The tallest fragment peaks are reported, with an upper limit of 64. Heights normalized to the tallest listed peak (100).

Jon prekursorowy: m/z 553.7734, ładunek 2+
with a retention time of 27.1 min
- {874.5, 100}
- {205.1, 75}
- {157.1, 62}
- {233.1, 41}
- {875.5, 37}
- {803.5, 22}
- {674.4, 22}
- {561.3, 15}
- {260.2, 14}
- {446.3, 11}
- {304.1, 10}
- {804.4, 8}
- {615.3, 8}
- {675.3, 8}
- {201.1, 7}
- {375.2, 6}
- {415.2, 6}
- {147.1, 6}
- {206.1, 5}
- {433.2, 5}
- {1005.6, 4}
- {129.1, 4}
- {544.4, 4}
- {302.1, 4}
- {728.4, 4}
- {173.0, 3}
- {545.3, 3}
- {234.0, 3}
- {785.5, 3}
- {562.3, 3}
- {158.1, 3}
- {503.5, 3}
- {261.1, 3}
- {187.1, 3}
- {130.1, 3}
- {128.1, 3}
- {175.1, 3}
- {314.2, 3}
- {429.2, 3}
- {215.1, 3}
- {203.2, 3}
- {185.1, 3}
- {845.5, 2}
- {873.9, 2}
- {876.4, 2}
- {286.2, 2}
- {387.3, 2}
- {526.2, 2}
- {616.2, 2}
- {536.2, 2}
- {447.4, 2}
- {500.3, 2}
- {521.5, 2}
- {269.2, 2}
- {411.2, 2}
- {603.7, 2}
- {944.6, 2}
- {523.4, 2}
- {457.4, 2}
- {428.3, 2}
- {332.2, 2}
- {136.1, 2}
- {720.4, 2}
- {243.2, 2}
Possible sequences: {"TMAEIDADLK": "99%"}
Bonds covered: 9 of 9; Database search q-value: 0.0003; Organism: Ruminiclostridium cellulolyticum; Precursor neutral mass: 1105.532 Da
Peak assignments: y1-H2O+ = 129.1 | y1+ = 147.1 | a2+ = 205.1 | b2-H2O+ = 215.1 | b2+ = 233.1 | y2+ = 260.2 | b3-H2O+ = 286.2 | b3+ = 304.1 | y3+ = 375.2 | b4-H2O+ = 415.2 | b4+ = 433.2 | y4+ = 446.3 | y4+ isotope = 447.4 | y5+ = 561.3 | y5+ isotope = 562.3 | y6+ = 674.4 | y6+ isotope = 675.3 | y7-H2O+ = 785.5 | y7+ = 803.5 | y7+ isotope = 804.4 | y8+ = 874.5 | y8+ isotope = 875.5 | y9+ = 1005.6

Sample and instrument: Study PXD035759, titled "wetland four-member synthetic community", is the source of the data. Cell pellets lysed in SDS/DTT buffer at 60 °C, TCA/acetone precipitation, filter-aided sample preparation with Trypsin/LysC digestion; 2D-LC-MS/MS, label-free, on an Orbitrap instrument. Recorded for this sample: organism: Ruminiclostridium cellulolyticum + Desulfovibrio vulgaris + Methanospirillum hungatei + Methanosaeta concilii; strain: H10 + Hildenborough + JF-1 + GP6; material: cells (quad-culture cell pellet); medium: modified VM medium with 10 g/L cellulose. The digest was prepared with trypsin. Instrument: LTQ Orbitrap Elite, HCD. Fragment m/z values are accurate only to about 0.5.